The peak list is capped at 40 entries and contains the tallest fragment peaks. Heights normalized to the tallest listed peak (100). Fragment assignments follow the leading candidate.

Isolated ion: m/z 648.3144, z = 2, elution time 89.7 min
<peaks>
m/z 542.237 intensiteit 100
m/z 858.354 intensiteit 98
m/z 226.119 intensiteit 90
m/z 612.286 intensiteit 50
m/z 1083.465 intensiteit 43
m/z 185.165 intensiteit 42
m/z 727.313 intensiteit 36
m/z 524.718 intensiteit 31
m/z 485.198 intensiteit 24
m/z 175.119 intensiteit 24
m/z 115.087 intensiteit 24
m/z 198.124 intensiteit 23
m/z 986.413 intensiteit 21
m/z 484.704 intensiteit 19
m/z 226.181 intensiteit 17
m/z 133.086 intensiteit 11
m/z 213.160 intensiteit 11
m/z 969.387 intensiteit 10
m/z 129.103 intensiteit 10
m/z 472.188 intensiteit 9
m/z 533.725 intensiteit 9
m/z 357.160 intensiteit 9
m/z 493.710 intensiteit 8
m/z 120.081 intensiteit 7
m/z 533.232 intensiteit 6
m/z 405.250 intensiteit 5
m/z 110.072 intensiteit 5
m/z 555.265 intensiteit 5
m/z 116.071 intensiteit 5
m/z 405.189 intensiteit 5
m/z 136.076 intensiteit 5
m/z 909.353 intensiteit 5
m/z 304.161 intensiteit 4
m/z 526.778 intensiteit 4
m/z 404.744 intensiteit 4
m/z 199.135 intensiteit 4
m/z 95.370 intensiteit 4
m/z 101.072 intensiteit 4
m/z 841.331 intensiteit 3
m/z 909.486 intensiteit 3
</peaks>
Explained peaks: 175.119 -> y1 +R | 304.161 -> y2 +E | 555.265 -> y5 +GGH | 612.286 -> y6 +G | 727.313 -> y7 +D | 858.354 -> y8 +M | 986.413 -> y9 +Q | 493.710 -> y9(2+) | 1083.465 -> y10 +P | 542.237 -> y10(2+) | 213.160 -> b2 +LV | 841.331 -> y8-17 | 969.387 -> y9-17 | 484.704 -> y9-18(2+) | 485.198 -> y9-17(2+) | 533.232 -> y10-18(2+) | 533.725 -> y10-17(2+) | 185.165 -> a2 | 198.124 -> PQ-28 internal | 226.119 -> PQ internal | 357.160 -> PQM internal | 472.188 -> PQMD internal | 101.072 -> imm Q | 110.072 -> imm H
Assignment: LVPQMDGGGHER
Confidence in the match: 99%
Chemical formula: C53H86N18O18S
Mass error: +4.2 ppm
Intensity explained: 82%
Bond coverage: 8 of 11
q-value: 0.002
From protein: Cysteine desulfurase IscS (iscS, A0A0S4KQP1)
Residues: 226-237
Protein's organism: Candidatus Nitrospira
Order not shown by the fragments: L1-V2, G8-H10

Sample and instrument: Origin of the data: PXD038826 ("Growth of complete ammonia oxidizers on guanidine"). Organism(s): Candidatus Nitrospira inopinata. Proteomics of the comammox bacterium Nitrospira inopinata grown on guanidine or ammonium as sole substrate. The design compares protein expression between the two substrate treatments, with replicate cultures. Enzyme used for proteolysis: trypsin. Fragment spectra were generated by HCD and measured on Q Exactive HF.